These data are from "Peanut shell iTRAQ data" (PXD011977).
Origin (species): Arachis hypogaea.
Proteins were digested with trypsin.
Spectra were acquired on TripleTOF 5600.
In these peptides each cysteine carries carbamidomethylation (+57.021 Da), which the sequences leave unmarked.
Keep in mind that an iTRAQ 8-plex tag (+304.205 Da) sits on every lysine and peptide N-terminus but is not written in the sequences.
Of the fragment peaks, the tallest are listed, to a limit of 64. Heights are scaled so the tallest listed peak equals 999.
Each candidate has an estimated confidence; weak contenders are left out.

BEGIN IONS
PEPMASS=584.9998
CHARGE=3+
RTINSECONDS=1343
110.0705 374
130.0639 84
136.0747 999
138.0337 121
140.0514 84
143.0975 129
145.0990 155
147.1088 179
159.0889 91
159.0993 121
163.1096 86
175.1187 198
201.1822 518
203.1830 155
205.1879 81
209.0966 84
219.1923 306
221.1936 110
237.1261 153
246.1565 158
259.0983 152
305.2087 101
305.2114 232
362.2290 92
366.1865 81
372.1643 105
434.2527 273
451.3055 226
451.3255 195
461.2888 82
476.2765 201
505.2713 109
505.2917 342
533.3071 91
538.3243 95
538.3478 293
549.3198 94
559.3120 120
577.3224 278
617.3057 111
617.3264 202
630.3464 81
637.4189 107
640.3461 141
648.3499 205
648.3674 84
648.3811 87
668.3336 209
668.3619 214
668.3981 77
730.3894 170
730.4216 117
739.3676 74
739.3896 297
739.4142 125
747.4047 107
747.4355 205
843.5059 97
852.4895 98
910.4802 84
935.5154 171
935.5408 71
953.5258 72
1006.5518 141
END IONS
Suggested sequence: GNTAVYLLYAHAR
Confidence: 90%
Alternatives: EAYALTYVSK (prob. 5%)
More than one sequence is compatible with the scan.
PTMs: only the fixed ones; Elemental formula: C73[13C]7H125N22[15N]O21; Precursor error: +8.6 ppm; Intensity explained: 36%; Bond coverage: 10 of 12; Precursor neutral mass: 1751.978 Da
Annotated peaks for the leading candidate:
m/z 175.1187: y(1)
m/z 246.1565: y(2)
m/z 617.3057: y(5)
m/z 730.3894: y(6)
m/z 1006.5518: y(8)
m/z 362.2290: b(1)
m/z 476.2765: b(2)
m/z 577.3224: b(3)
m/z 648.3674: b(4)
m/z 747.4355: b(5)
m/z 910.4802: b(6)
m/z 366.1865: y(3)-NH3
m/z 559.3120: b(3)-H2O
m/z 630.3464: b(4)-H2O
m/z 549.3198: a(3)
m/z 372.1643: int(YAH)
m/z 110.0705: imm(H)
m/z 136.0747: imm(Y)
m/z 305.2114: tag ion